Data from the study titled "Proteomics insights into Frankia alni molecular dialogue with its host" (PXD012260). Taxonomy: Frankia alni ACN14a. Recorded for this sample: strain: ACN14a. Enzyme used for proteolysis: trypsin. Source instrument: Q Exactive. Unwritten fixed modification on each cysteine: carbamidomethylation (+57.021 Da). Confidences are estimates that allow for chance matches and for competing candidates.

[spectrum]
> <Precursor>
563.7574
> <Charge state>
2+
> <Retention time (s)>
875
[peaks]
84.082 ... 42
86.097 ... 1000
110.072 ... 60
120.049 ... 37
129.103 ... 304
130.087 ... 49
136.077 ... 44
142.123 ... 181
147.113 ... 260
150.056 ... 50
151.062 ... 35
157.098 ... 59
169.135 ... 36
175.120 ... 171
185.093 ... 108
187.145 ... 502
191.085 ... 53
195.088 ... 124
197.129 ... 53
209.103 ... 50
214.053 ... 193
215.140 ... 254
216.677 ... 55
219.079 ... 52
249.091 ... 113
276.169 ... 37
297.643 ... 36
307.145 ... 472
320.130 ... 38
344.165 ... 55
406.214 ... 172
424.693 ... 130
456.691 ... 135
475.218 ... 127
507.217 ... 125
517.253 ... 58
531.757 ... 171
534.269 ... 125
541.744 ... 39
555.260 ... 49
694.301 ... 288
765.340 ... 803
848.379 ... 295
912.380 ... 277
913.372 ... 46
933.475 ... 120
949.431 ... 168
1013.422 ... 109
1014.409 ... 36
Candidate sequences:
- ITM(+15.99)ACQVCK 0.99
Mods: oxidation on M3 | Elemental formula: C44H79N13O15S3 | Theoretical neutral mass: 1125.4981 Da | Bonds covered: 8 of 8 | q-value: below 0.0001 | Protein's organism: Frankia alni | Order not shown by the fragments: none
Interpreted peaks: 147.113: y1 | 307.145: y2 | 406.214: y3 | 534.269: y4 | 694.301: y5 | 765.340: y6 | 912.380: y7 | 456.691: y7²⁺ | 1013.422: y8 | 507.217: y8²⁺ | 215.140: b2 | 129.103: y1-H2O | 130.087: y1-NH3 | 848.379: y7-CH4SO | 424.693: y7-CH4SO²⁺ | 949.431: y8-CH4SO | 475.218: y8-CH4SO²⁺ | 197.129: b2-H2O | 344.165: b3-H2O | 187.145: a2 | 531.757: precursor-CH4SO²⁺ | 191.085: internal M(+15.99)A-CO | 219.079: internal M(+15.99)A | 249.091: internal TM(+15.99) | 320.130: internal TM(+15.99)A | 84.082: imm K-NH3 | 86.097: imm L/I